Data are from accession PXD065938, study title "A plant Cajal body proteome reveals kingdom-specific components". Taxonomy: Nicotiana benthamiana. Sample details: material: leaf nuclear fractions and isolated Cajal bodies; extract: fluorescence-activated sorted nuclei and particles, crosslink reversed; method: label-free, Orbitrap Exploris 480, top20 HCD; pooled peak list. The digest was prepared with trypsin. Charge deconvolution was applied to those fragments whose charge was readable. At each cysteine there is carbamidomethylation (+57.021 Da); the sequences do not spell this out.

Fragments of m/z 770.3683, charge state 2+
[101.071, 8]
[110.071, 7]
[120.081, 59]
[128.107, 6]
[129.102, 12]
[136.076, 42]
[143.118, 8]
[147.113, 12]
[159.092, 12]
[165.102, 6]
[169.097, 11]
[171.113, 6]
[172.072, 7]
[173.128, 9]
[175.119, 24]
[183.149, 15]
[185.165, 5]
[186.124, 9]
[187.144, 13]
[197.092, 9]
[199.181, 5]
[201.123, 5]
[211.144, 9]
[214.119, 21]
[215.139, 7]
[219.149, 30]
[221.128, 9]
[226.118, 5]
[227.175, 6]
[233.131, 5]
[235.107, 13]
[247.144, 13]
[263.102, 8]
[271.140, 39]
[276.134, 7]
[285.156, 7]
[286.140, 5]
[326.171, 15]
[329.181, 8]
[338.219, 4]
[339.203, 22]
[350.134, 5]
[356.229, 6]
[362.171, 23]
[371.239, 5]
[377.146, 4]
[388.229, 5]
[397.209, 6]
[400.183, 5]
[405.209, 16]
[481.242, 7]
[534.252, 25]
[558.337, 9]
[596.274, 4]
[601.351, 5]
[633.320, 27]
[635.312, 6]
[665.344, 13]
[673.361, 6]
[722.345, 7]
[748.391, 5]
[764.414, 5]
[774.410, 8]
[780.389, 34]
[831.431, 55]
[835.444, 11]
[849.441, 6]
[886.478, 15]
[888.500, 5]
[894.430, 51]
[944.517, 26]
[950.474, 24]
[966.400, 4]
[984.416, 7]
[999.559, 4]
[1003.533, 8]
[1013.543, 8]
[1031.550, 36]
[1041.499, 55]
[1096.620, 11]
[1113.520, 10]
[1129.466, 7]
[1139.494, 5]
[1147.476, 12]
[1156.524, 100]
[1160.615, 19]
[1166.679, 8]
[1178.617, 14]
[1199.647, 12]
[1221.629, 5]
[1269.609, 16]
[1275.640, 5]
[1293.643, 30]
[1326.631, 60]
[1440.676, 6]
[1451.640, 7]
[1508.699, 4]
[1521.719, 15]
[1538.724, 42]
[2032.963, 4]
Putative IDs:
1. VNGLDFNFVETER [90%]
Mods: none | Molecular formula: C68H102N18O23 | Precursor error: -9.4 ppm | Bond coverage: 11 of 12 | Residues whose order the peaks leave open: T11-E12
Assignments:
- 175.119: y1
- 405.209: y3
- 534.252: y4
- 633.320: y5
- 780.389: y6
- 894.430: y7
- 1041.499: y8
- 1156.524: y9
- 1269.609: y10
- 635.312: y10^2+
- 1326.631: y11
- 1440.676: y12
- 214.119: b2
- 271.140: b3
- 1139.494: y9-17
- 197.092: b2-17
- 481.242: b5-18
- 186.124: a2
- 285.156: int NGL
- 286.140: int GLD
- 377.146: int DFN
- 400.183: int NGLD
- 120.081: Imm-F